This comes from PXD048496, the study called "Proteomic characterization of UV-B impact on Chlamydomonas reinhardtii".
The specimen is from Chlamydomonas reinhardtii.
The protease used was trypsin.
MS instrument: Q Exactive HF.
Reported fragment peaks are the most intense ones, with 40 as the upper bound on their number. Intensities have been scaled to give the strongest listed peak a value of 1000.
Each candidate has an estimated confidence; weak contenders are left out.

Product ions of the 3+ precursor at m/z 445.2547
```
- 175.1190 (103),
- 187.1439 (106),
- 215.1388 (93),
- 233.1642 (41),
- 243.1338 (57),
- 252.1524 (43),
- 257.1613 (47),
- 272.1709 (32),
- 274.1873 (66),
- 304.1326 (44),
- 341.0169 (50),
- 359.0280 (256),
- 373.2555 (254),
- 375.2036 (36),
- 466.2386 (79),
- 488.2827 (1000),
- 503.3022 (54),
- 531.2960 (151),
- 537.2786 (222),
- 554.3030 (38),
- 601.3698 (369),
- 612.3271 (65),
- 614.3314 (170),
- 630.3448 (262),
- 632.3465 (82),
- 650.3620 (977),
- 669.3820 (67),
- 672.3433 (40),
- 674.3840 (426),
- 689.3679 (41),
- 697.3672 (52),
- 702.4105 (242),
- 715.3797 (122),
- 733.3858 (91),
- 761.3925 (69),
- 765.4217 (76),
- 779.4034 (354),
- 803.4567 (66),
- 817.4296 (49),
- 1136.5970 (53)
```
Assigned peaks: y(1) +R 175.1190; y(2) +V 274.1873; y(3) +V 373.2555; y(4) +D 488.2827; y(5) +L 601.3698; y(6) +T 702.4105; y(7) +T 803.4567; b(3) +KVM[Oxidation] 375.2036; b(5) +GV 531.2960; b(6) +T 632.3465; b(7) +T 733.3858; y(2)-NH3 257.1613; b(6)-H2O 614.3314; b(7)-H2O 715.3797; a(5) 503.3022; int(TL-CO) 187.1439; int(TL) 215.1388; int(VM[Oxidation]G) 304.1326
Call: KVM[Oxidation]GVTTLDVVR (99%)
Modified residues: oxidation on M3
Calculated mass: 1332.7435 Da
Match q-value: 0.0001
Neutral mass: 1332.742 Da
Residues the ladder does not order: K1-M3, G4-V5